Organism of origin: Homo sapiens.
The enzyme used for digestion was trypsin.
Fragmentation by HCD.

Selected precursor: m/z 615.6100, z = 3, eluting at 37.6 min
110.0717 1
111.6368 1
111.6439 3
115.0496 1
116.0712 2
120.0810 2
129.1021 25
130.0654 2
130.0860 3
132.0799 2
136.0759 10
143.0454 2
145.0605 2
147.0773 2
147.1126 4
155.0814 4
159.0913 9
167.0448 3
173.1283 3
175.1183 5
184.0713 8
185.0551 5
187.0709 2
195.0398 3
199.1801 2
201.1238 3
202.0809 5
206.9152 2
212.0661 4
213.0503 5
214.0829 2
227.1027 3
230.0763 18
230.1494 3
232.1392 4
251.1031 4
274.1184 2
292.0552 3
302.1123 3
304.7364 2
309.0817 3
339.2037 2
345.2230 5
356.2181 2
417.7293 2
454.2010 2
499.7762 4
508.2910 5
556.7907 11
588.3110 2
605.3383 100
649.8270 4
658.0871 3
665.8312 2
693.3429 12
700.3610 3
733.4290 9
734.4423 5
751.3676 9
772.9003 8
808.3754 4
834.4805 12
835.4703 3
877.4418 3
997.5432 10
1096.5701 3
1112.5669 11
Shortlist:
#1 NDN[Deamidated]DSWDYTKPYLGR (0.50)
#2 NDNDSWDYTKPYLGR at M+1 (0.40)
Either deamidation, or the instrument picked a heavier isotope.
Protein's organism: Homo sapiens
Measured neutral mass: 1843.808 Da
Annotated peaks (top candidate):
  136.0759 Imm-Y
  159.0913 Imm-W
  175.1183 y1
  202.0809 a2
  212.0661 b2-H2O
  213.0503 b2-NH3
  230.0763 b2
  230.1494 internal TK
  232.1392 y2
  274.1184 internal SW
  302.1123 internal WD
  345.2230 y3
  508.2910 y4
  556.7907 y9 2+
  588.3110 y5-NH3
  605.3383 y5
  649.8270 y10 2+
  693.3429 y11 2+
  733.4290 y6
  808.3754 y13 2+
  834.4805 y7
  997.5432 y8
  1112.5669 y9